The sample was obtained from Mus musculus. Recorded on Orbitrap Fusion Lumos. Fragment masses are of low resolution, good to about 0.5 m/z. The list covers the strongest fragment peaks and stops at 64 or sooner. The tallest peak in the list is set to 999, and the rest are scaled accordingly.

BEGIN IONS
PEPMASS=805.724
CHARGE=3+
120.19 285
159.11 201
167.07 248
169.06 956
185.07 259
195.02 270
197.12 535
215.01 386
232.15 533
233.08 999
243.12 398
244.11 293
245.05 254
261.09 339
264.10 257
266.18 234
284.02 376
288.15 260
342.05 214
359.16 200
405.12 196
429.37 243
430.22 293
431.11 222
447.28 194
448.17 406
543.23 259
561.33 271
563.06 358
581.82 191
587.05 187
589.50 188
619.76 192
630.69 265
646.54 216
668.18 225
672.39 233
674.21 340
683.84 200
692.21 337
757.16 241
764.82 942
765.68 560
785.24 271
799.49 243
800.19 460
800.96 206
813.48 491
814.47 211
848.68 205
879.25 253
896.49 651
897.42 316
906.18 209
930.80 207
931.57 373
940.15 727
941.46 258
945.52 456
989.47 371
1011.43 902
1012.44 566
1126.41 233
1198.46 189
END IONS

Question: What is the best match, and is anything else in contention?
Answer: LEPVSPPS[+79.9663]PPHADPELELAPSR
Assignment confidence: 0.98

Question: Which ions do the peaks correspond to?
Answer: [(359.16, "y3+"), (430.22, "y4+"), (543.23, "y5+"), (672.39, "y6+"), (785.24, "y7+"), (1011.43, "y9+"), (1126.41, "y10+"), (668.18, "y12++"), (764.82, "y14++"), (848.68, "y15++"), (945.52, "y17++"), (630.69, "y17+++"), (243.12, "b2+"), (799.49, "y15-H3PO4++"), (940.15, "y18-H3PO4++"), (215.01, "a2+"), (1012.44, "y9+ isotope")]